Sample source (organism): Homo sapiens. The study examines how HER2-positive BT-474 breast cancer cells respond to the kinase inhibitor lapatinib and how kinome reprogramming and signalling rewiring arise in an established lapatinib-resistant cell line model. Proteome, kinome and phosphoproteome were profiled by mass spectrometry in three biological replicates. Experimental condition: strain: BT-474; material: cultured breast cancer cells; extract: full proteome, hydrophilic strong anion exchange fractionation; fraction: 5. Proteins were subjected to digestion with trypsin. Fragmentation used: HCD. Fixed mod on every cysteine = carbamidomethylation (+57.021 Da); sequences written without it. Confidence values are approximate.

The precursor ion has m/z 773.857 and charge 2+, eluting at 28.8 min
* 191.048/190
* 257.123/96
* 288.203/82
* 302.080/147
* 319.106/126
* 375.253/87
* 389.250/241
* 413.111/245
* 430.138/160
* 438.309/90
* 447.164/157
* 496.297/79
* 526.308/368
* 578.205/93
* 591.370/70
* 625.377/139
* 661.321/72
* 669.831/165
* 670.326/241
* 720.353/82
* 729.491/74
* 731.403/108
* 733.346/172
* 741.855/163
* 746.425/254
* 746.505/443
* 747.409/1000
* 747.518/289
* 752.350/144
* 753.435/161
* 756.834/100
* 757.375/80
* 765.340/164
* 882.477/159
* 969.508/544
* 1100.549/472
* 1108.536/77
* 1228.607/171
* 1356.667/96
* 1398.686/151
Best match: [Carbamyl]-M[Oxidation]QQMSEQVHTLR
P(correct): 0.99
PTMs: carbamylation on the N-terminus and oxidation on M1 | Elemental formula: C61H103N21O22S2 | Share of listed intensity explained: 53% | Cleavages seen: 10 of 11 | Source protein: Golgin subfamily A member 2 (GOLGA2, Q08379) | Organism: Homo sapiens
Assignments: b1 191.048, internal-QQ 257.123, y2 288.203, b2-17 302.080, b2 319.106, y3 389.250, b3-17 430.138, b3 447.164, y4 526.308, b4 578.205, y5 625.377, y11-18^2 669.831, y11-17^2 670.326, parent-64^2 741.855, y6 753.435, parent-17^2 765.340, y7 882.477, y8 969.508, y9 1100.549, y10 1228.607, y11 1356.667